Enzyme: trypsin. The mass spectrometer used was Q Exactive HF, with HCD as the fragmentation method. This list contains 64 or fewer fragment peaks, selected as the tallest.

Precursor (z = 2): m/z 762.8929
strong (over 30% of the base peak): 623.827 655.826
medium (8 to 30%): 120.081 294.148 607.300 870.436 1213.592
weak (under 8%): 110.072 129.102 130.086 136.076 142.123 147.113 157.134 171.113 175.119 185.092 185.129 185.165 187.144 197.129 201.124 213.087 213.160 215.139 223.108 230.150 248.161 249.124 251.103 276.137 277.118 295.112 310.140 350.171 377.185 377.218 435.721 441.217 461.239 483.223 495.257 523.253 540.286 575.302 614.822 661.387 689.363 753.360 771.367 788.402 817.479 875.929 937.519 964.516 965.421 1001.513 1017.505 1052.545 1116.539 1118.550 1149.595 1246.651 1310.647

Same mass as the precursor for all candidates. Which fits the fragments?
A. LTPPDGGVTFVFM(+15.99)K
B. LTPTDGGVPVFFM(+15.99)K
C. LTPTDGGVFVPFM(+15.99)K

Choose A, LTPPDGGVTFVFM(+15.99)K. The matched b and y ions number 12 for A, 8 for B and 8 for C.

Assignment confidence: 0.99
Ions assigned:
120.081	Imm-F
129.102	y1-H2O
130.086	y1-NH3
147.113	y1
185.092	internal-PD-CO
187.144	a2
197.129	b2-H2O
201.124	internal-VT
213.087	internal-PD
215.139	b2
230.150	y2-CH4SO
249.124	internal-TF
276.137	y2-H2O
277.118	y2-NH3
294.148	y2
295.112	internal-FM(+15.99)
310.140	internal-PPD
377.218	y3-CH4SO
435.721	y7-NH3²⁺
441.217	y3
495.257	internal-TFVF
523.253	y4-NH3
540.286	y4
575.302	y11-CH4SO²⁺
607.300	y11²⁺
623.827	y12-CH4SO²⁺
655.826	y12²⁺
788.402	y6
870.436	y7-NH3
937.519	y9-CH4SO
1001.513	y9
1052.545	y10-CH4SO
1116.539	y10
1149.595	y11-CH4SO
1213.592	y11
1246.651	y12-CH4SO
1310.647	y12